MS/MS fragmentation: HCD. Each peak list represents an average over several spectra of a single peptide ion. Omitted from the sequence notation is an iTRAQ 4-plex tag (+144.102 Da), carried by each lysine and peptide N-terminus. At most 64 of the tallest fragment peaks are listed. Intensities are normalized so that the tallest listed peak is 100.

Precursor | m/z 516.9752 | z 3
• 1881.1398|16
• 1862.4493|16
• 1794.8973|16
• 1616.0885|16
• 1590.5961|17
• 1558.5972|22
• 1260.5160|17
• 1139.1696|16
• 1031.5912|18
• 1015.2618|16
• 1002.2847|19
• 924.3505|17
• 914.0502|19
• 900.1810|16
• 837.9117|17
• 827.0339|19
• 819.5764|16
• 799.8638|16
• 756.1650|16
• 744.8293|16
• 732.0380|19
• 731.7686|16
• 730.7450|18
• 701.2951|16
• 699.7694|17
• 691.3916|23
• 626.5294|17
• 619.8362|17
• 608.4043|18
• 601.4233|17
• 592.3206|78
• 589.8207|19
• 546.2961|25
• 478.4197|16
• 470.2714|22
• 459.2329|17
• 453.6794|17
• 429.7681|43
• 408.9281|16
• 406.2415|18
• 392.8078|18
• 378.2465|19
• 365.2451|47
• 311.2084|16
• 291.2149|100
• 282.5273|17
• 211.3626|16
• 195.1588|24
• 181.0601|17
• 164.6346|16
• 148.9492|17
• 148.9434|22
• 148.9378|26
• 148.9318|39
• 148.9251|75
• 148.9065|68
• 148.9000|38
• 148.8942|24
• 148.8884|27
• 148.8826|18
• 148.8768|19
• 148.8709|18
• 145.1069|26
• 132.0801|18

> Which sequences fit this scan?
KIAQEVWDK
Assignment confidence: 99%

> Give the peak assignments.
y1 = 291.2149, y2 = 406.2415, y3 = 592.3206, y4 = 691.3916, b3 = 601.4233, b4 2+ = 365.2451, b5 2+ = 429.7681, intact tag = 145.1069